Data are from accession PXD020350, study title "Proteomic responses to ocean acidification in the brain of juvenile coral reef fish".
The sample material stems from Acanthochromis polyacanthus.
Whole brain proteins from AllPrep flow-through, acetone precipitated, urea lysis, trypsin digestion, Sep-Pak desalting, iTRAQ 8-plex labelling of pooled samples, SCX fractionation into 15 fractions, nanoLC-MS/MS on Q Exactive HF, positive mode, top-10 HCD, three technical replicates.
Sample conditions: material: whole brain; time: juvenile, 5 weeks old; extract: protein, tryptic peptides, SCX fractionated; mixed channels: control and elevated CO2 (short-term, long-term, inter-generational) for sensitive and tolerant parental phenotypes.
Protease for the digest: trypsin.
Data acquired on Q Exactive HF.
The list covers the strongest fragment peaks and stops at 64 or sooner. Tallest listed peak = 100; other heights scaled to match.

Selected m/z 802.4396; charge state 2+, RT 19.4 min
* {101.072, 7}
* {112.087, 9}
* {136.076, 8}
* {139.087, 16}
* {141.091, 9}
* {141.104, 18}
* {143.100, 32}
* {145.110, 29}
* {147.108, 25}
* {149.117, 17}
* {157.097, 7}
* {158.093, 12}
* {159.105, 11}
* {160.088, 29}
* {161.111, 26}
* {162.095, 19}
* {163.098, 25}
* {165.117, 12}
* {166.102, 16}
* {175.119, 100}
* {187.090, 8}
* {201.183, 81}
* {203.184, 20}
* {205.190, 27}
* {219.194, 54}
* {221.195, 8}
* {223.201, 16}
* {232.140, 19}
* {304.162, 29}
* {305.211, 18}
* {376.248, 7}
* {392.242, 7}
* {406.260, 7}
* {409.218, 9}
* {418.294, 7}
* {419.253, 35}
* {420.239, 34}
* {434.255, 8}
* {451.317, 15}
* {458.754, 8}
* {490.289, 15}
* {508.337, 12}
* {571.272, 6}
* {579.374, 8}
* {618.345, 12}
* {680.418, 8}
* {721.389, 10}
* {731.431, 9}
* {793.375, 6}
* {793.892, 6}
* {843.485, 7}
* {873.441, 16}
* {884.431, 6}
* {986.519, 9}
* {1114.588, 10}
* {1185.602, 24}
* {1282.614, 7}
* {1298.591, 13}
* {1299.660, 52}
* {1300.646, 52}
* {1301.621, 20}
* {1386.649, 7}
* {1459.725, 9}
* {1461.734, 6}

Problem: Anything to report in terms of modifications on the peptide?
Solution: Yes, it has an iTRAQ 8-plex tag on the N-terminus.

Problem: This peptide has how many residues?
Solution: It has 11 residues.

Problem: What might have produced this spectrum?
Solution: [iTRAQ8plex]-NAQLAQQLEER (0.99)

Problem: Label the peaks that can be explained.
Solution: 101.072 is imm. Q; 112.087 is imm. R-NH3; 158.093 is y1-NH3; 175.119 is y1; 304.162 is y2; 305.211 is tag ion; 419.253 is b1; 490.289 is b2; 618.345 is b3; 731.431 is b4; 873.441 is y7; 986.519 is y8; 1114.588 is y9; 1185.602 is y10

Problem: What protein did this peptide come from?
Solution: OXA1L mitochondrial inner membrane protein (A0A3Q1GCA2), residues 443 to 453.

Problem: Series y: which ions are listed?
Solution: y1, y2, y7, y8, y9 and y10.

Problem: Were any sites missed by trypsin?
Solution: No missed cleavages.